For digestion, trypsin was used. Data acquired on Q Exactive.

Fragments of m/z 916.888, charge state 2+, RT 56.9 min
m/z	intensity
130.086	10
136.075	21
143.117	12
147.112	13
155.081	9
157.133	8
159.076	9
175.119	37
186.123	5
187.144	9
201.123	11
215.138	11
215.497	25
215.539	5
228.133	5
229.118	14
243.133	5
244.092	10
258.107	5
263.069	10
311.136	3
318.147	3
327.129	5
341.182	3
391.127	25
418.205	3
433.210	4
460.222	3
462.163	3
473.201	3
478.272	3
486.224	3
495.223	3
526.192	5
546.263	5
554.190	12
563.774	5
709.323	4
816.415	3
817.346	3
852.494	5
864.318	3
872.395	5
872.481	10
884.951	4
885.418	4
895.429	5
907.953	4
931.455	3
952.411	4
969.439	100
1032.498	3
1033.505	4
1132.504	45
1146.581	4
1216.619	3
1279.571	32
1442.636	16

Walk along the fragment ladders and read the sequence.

Taking the precursor at m/z 916.888 with its charge of 2+, we get a neutral mass of 1831.761 Da.

With water plus a proton (19.018) as the starting point, the y ladder from the C-terminus reads:
y1 175.119: +156.101 = R
y3 418.205: +243.086 = tentatively D + Q, or E + N, or G + W, order unknown
y4 546.263: +128.058 = Q
y5 709.323: +163.060 = Y
y6 872.395: +163.072 = Y
y7 969.439: +97.044 = P
y8 1132.504: +163.065 = Y
y9 1279.571: +147.067 = F
y10 1442.636: +163.065 = Y
From the final y ion to the whole peptide (MH+): 390.13 = residues not identified by this step

The b-ion series, read from the N-terminus, with a start of 1.007 (one proton):
b2 263.069: +262.062 = tentatively D + M(+15.99), or M + M, order unknown
b3 391.127: +128.058 = Q
b4 554.190: +163.063 = Y
b6 864.318: +310.128 = tentatively F + Y, order unknown

So far the sequence reads <262.062>QYFYPYYQ<243.086>R, with masses in place of the unread parts.

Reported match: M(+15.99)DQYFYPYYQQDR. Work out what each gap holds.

262.062 Da is M(+15.99)D, whose residues add up to 262.062.
243.086 Da is QD, whose residues add up to 243.086.
The whole peptide comes to 1831.751 Da, against 1831.761 measured.

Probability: 99%
Peak identities: {"136.075": "imm. Y", "175.119": "y1", "244.092": "DQ internal", "263.069": "b2", "311.136": "YF internal", "327.129": "b3-CH4SO", "391.127": "b3", "418.205": "y3", "526.192": "a4", "546.263": "y4", "554.190": "b4", "709.323": "y5", "864.318": "b6", "872.395": "y6", "952.411": "y7-NH3", "969.439": "y7", "1132.504": "y8", "1279.571": "y9", "1442.636": "y10"}